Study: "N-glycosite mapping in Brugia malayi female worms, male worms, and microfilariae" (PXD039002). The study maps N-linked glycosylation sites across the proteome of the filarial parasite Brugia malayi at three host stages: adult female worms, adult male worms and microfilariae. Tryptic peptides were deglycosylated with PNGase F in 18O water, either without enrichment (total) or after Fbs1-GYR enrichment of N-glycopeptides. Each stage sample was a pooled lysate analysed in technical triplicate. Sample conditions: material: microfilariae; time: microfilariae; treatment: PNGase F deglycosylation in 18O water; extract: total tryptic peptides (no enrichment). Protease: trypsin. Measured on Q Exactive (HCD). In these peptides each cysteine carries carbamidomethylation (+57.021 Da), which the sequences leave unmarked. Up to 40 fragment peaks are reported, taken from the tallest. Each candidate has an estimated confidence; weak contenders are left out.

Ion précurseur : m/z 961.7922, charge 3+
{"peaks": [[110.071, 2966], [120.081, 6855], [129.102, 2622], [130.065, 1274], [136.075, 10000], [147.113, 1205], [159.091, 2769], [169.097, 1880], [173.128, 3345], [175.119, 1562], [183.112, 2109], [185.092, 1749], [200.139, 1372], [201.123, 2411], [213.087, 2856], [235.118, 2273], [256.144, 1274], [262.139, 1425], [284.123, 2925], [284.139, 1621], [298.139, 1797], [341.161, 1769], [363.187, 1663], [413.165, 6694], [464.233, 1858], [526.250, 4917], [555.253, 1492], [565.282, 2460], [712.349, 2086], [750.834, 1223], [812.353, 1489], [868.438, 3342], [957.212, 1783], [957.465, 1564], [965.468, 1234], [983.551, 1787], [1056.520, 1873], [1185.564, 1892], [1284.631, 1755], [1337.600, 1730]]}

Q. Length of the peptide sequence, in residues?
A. 27 amino acid residues.

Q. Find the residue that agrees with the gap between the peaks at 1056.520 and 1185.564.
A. The separation is 129.044, consistent with glutamate (E) at residue mass 129.043.

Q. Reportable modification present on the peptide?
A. Negative.

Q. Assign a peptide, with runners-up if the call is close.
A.
1) DPAEIPWGVDGAEYVVESTGVFTTTDK (99%)

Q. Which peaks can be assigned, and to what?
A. immonium F at 120.081 | y1-H2O at 129.102 | immonium Y at 136.075 | y1 at 147.113 | immonium W at 159.091 | int(PA) at 169.097 | a2 at 185.092 | b2 at 213.087 | int(PW-CO) at 256.144 | y2 at 262.139 | b3 at 284.123 | int(PW) at 284.139 | int(PAE) at 298.139 | int(PWG) at 341.161 | y3 at 363.187 | b4 at 413.165 | y4 at 464.233 | b5 at 526.250 | int(PWGVD) at 555.253 | y5 at 565.282 | y6 at 712.349 | y8 at 868.438 | b9 at 965.468 | y10 at 1056.520 | y11 at 1185.564 | y12 at 1284.631 | b13 at 1337.600

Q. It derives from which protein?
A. Glyceraldehyde-3-phosphate dehydrogenase (G3PD, P48812), residues 85 to 111 (shared; other genes: 2).

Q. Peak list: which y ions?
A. y1, y2, y3, y4, y5, y6, y8, y10, y11 and y12.

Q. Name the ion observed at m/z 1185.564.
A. The peak at m/z 1185.564 belongs to y11, i.e. the last 11 residues (ESTGVFTTTDK), charge 1+.